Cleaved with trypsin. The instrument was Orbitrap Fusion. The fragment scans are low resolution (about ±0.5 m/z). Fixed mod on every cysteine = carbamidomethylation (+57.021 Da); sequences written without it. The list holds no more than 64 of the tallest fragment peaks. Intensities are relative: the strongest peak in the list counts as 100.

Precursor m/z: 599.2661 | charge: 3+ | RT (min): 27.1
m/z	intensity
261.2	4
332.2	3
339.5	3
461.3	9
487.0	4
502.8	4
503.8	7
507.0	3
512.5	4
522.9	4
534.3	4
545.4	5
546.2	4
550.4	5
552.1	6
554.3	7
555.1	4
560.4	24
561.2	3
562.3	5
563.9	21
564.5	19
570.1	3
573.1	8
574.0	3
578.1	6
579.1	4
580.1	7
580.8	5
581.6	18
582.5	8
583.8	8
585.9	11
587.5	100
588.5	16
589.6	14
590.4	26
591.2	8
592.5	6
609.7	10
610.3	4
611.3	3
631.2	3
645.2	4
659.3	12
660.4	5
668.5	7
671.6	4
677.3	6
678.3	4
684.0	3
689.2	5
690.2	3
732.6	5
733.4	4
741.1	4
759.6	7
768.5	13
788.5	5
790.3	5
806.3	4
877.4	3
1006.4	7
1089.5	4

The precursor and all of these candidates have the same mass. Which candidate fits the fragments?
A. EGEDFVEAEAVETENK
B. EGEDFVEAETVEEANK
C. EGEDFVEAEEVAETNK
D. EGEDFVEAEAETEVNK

EGEDFVEAETVEEANK (B). Counting the matched b and y ions gives 10 for A, 14 for B, 11 for C and 11 for D.

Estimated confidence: very high
Assigned peaks: 261.2: y2, 332.2: y3, 461.3: y4, 560.4: y10^2 or b5-H2O, 578.1: b5, 590.4: y5, 591.2: y5+i, 609.7: y11^2, 659.3: b6-H2O or b12-H2O^2, 677.3: b6, 689.2: y6, 768.5: b14^2, 790.3: y7, 806.3: b7, 877.4: b8, 1006.4: b9